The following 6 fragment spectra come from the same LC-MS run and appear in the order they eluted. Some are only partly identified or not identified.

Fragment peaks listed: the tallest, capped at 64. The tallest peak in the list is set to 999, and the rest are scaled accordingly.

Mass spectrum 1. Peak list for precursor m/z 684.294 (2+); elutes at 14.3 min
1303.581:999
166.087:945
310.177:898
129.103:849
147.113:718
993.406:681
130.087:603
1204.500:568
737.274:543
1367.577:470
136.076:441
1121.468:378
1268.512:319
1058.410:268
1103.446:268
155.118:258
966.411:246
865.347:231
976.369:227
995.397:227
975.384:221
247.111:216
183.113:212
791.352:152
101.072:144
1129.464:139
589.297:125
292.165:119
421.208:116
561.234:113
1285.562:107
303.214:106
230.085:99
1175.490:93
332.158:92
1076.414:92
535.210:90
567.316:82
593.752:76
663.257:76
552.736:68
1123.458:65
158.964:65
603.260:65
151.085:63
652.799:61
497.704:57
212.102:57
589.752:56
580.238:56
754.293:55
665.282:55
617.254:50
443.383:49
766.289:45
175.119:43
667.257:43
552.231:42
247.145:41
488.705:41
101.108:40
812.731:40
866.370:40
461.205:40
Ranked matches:
- VM(ox)QSDSDKEYK with a sodium ion in place of a proton (+21.982 Da); the site is not settled	fairly high
What each peak is:
101.072: imm. Q
101.108: imm. K
129.103: y1-H2O
130.087: y1-NH3
136.076: imm. Y
147.113: y1
183.113: b2-CH4SO
247.111: b2
292.165: y2-H2O
310.177: y2
461.205: y3
488.705: y8-NH3 2+
552.231: y9-H2O 2+
561.234: y9 2+
589.297: y4
791.352: y6
993.406: y8
1058.410: b9
1121.468: y9
1268.512: y10
1367.577: precursor

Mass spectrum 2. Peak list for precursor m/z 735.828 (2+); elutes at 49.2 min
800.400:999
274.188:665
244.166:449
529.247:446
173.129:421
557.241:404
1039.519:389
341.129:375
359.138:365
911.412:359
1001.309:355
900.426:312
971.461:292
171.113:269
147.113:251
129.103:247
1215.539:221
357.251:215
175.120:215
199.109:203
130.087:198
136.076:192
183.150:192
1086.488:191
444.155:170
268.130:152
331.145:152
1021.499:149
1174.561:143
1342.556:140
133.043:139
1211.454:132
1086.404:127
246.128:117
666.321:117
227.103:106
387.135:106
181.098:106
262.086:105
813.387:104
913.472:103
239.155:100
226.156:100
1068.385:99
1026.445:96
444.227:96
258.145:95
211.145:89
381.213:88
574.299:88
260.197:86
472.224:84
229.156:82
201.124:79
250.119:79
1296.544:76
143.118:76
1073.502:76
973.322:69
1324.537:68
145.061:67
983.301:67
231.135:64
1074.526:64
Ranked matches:
- GSGDDAAPYEIPLK with a calcium ion in place of two protons (+37.947 Da) (unlocalised)	fairly high
What each peak is:
129.103: y1-H2O
130.087: y1-NH3
136.076: imm. Y
145.061: b2
147.113: y1
260.197: y2
357.251: y3
973.322: a10
983.301: b10-H2O
1001.309: b10
1021.499: y9-H2O
1039.519: y9
1211.454: b12
1296.544: a13
1324.537: b13

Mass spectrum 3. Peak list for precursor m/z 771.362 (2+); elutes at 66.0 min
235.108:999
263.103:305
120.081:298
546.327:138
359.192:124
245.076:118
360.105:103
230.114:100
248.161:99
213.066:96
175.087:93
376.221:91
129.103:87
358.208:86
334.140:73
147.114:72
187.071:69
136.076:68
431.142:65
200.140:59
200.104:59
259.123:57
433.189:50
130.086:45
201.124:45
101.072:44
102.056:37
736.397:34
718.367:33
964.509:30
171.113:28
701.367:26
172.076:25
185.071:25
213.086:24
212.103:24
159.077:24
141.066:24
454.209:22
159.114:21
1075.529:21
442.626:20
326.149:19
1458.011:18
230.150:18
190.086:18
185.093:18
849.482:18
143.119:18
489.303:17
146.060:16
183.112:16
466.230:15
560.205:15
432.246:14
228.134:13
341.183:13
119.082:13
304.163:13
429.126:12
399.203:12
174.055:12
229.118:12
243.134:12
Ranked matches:
- DFADEDIW(kyn)GIQTK	fairly high
Theoretical neutral mass: 1540.7046 Da
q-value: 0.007
What each peak is:
101.072: imm. Q
102.056: imm. E
120.081: imm. F
129.103: y1-H2O
130.086: y1-NH3
143.119: int(GI-CO)
147.114: y1
159.077: int(AD-CO)
171.113: int(GI)
187.071: int(AD)
201.124: int(DI-CO)
212.103: int(QT-H2O)
229.118: int(DI)
230.114: int(QT)
230.150: y2-H2O
235.108: a2
245.076: int(DE)
248.161: y2
263.103: b2
334.140: b3
358.208: y3-H2O
359.192: y3-NH3
360.105: int(DED)
376.221: y3
431.142: int(ADED)
489.303: y4
546.327: y5
560.205: b5-H2O
736.397: y6
849.482: y7
964.509: y8
1075.529: y9-H2O

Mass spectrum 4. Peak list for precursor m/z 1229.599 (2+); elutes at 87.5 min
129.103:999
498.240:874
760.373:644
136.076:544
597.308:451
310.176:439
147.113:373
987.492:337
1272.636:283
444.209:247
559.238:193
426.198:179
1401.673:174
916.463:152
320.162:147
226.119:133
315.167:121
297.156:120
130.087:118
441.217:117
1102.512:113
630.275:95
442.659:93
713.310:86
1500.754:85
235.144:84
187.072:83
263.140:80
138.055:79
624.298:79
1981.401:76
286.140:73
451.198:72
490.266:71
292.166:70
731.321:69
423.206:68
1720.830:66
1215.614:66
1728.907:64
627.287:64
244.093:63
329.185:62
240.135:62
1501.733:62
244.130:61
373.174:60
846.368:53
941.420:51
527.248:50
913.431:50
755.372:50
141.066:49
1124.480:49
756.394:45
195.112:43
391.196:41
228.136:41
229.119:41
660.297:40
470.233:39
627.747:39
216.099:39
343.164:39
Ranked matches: none found

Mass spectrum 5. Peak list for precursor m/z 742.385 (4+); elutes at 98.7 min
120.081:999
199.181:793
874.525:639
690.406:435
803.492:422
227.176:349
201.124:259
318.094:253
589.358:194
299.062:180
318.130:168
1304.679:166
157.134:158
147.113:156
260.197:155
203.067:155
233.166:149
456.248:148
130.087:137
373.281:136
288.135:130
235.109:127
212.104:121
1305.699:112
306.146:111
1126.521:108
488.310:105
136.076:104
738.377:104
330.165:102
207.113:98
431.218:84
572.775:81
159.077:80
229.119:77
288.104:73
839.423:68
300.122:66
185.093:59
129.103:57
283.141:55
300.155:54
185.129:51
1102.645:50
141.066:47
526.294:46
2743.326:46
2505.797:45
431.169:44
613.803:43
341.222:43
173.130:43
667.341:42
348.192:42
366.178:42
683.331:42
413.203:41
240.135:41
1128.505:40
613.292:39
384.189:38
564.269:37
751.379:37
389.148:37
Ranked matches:
- LINDPNATMGTIASFISDDIALTTDLLK via the M+3 peak	fairly high
Theoretical neutral mass: 2962.5209 Da
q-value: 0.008
What each peak is:
120.081: imm. F
129.103: y1-H2O
130.087: y1-NH3
141.066: int(GT-H2O)
147.113: y1
157.134: int(IA-CO)
159.077: int(GT)
173.130: int(IS-CO)
185.129: int(IA)
199.181: a2
201.124: int(IS)
203.067: int(SD)
207.113: int(SF-CO)
212.104: int(PN)
227.176: b2
229.119: int(DI)
235.109: int(SF)
260.197: y2
283.141: int(PNA)
288.135: int(ASF-H2O)
300.122: int(TTD-H2O)
300.155: int(DIA)
306.146: int(ASF)
318.094: int(SDD)
318.130: int(TTD)
330.165: int(TDL)
341.222: b3
348.192: int(SFI)
373.281: y3
384.189: int(PNAT)
431.218: int(LTTD)
456.248: b4
488.310: y4
589.358: y5
667.341: b6
690.406: y6
738.377: b7
803.492: y7
839.423: b8
874.525: y8
1102.645: y10
1304.679: y12

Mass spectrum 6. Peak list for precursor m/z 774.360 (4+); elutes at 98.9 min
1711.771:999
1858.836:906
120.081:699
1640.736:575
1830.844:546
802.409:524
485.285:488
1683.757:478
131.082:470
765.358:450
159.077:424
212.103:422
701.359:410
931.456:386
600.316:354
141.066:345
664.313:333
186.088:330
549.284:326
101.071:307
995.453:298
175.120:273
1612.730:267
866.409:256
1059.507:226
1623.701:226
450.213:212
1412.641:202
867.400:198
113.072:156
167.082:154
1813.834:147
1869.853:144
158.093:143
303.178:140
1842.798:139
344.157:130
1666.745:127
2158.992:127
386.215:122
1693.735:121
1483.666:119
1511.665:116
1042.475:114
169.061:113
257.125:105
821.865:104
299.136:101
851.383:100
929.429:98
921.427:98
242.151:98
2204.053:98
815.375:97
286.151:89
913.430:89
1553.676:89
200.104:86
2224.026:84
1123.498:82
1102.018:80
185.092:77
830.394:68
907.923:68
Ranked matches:
- ASANAQDGISFIQVAEAFLQETTDVM(ox)QR and a calcium ion in place of two protons (+37.947 Da), position not fixed by the fragments	fairly high
What each peak is:
101.071: imm. Q
120.081: imm. F
131.082: a2
141.066: b2-H2O
158.093: y1-NH3
159.077: b2
175.120: y1
186.088: int(AN)
200.104: int(AQ)
212.103: b3-H2O
242.151: int(IQ)
257.125: int(ANA)
286.151: y2-NH3
303.178: y2
344.157: b4
386.215: y3-CH4SO
450.213: y3
485.285: y4-CH4SO
549.284: y4
600.316: y5-CH4SO
664.313: y5
701.359: y6-CH4SO
765.358: y6
802.409: y7-CH4SO
866.409: y7
931.456: y8-CH4SO
995.453: y8
1059.507: y9-CH4SO
1123.498: y9
1612.730: a16
1623.701: b16-NH3
1640.736: b16
1693.735: b17-H2O
1711.771: b17
1830.844: a18
1858.836: b18

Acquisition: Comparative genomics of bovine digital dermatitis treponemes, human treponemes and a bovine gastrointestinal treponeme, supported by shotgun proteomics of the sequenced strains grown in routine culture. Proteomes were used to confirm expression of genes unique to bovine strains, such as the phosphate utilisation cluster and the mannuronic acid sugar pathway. Sample details: organism: Treponema sp. T19; material: cell pellet. Protein cleavage by trypsin. MS instrument: Q Exactive.